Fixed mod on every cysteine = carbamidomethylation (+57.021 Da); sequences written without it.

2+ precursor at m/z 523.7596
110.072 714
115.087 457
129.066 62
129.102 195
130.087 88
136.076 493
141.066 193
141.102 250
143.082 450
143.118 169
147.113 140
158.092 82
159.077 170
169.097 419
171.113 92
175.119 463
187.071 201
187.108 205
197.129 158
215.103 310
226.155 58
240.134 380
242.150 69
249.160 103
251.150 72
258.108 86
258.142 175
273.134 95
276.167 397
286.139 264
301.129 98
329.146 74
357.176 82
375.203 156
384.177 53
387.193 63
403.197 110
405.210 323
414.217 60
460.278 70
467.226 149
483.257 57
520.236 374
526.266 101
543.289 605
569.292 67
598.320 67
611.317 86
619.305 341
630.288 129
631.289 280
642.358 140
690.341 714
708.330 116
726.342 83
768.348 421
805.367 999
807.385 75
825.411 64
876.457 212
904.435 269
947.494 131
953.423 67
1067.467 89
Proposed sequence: AAVDAVDETR
Match probability: 99%
Molecular formula: C42H71N13O18; Precursor mass error: +0.6 ppm; Matched intensity: 38%; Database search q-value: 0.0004; Measured neutral mass: 1045.505 Da
Fragment matches:
  115.087 a2
  143.082 b2
  158.092 y1-NH3
  175.119 y1
  242.150 b3
  276.167 y2
  286.139 internal-AVD
  357.176 b4
  405.210 y3
  520.236 y4
  619.305 y5
  690.341 y6
  805.367 y7
  904.435 y8

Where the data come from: Species in the dataset: Spodoptera frugiperda and Trichoplusia ni. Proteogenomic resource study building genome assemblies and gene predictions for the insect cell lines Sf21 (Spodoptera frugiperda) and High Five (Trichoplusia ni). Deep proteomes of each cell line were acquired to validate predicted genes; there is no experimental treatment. Proteins were proteolysed with trypsin. Fragment m/z values are singly charged equivalents where a charge could be assigned, and as recorded otherwise.